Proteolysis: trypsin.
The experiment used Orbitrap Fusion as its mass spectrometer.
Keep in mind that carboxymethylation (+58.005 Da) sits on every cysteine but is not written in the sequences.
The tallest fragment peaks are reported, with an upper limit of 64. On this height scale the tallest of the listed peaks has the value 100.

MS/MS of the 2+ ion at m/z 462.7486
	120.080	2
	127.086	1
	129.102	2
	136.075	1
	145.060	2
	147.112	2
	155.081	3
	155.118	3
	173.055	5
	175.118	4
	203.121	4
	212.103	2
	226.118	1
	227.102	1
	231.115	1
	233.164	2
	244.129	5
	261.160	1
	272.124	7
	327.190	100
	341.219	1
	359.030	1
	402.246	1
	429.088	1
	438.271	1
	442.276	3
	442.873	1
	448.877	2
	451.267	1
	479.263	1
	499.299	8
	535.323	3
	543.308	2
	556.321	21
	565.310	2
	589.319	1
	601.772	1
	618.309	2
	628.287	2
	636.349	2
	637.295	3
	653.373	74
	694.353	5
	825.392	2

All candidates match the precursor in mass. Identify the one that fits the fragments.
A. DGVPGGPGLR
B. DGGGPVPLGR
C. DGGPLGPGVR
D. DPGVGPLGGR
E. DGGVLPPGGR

A, sequence DGVPGGPGLR. b and y ions with a match: 9 for A, 3 for B, 2 for C, 4 for D and 2 for E.

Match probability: 99%
Peak labels:
- int PG-CO, 127.086
- a2, 145.060
- int PG, 155.081
- b2, 173.055
- y1, 175.118
- int PGG, 212.103
- a3, 244.129
- b3, 272.124
- y7++, 327.190
- y4, 442.276
- int PGGPGL, 479.263
- y5, 499.299
- y6, 556.321
- y7-NH3, 636.349
- b8, 637.295
- y7, 653.373